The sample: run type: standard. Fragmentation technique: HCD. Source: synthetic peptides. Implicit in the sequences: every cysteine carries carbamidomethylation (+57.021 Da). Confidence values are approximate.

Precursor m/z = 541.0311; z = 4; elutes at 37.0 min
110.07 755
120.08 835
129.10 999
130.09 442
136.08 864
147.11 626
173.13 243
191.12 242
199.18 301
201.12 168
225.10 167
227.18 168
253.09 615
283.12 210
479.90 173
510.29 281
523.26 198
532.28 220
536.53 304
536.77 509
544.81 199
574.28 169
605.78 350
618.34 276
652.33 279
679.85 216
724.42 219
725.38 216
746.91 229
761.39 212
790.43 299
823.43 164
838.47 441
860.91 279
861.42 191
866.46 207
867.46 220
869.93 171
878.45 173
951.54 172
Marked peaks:
* 147.11 = y1
* 510.29 = y4
* 724.42 = y6
* 838.47 = y7
* 951.54 = y8
* 544.81 = y9^2
* 618.34 = y10^2
* 746.91 = y13^2
* 790.43 = y14^2
* 253.09 = b2
* 605.78 = b11^2
* 479.90 = b13^3
* 869.93 = b16^2
* 129.10 = y1-H2O
* 130.09 = y1-NH3
* 283.12 = b5-NH3^2
* 860.91 = b16-H2O^2
* 861.42 = b16-NH3^2
* 225.10 = a2
* 536.53 = parent-H2O^4
* 536.77 = parent-NH3^4
* 173.13 = int(TV-CO)
* 201.12 = int(TV)
* 110.07 = imm. H
* 120.08 = imm. F
* 136.08 = imm. Y
Peptide: DHSNKSGTVFHLNTLSYIK
Posterior probability: 0.99
Other contenders: none
PTMs: none | Theoretical neutral mass: 2160.0964 Da | Error: -0.5 ppm | Cleavages seen: 11 of 18 | Precursor neutral mass: 2160.095 Da